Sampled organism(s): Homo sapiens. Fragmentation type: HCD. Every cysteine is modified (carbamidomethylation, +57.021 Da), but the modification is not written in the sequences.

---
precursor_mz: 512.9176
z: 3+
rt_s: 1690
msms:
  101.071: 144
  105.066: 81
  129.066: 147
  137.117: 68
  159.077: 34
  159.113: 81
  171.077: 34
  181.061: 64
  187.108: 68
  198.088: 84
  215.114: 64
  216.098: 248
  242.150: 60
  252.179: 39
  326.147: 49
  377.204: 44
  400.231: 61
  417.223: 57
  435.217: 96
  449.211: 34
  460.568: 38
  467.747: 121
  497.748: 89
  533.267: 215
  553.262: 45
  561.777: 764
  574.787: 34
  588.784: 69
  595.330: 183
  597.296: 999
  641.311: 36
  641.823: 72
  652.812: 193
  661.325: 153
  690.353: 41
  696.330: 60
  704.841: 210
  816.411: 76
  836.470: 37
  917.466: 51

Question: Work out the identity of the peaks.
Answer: y3 (400.231), y7++ (417.223), y8++ (467.747), y9++ (533.267), y10++ (561.777), y11++ (597.296), y12++ (661.325), y13++ (704.841), b2 (129.066), b3 (216.098), y7-NH3 (816.411), y8-NH3 (917.466), y10-NH3++ (553.262), y11-NH3++ (588.784), y12-NH3++ (652.812), y13-NH3++ (696.330), b3-H2O (198.088), b4-H2O (326.147), a2 (101.071), AS internal (159.077)

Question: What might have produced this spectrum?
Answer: GASQAGMTGYGRPRQ
Estimated confidence: 99%
Competing matches: none

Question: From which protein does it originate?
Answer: Transgelin (TAGLN, Q01995), residues 184 to 198.

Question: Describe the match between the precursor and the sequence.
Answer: Error +3.0 ppm vs. calculated m/z 512.9160.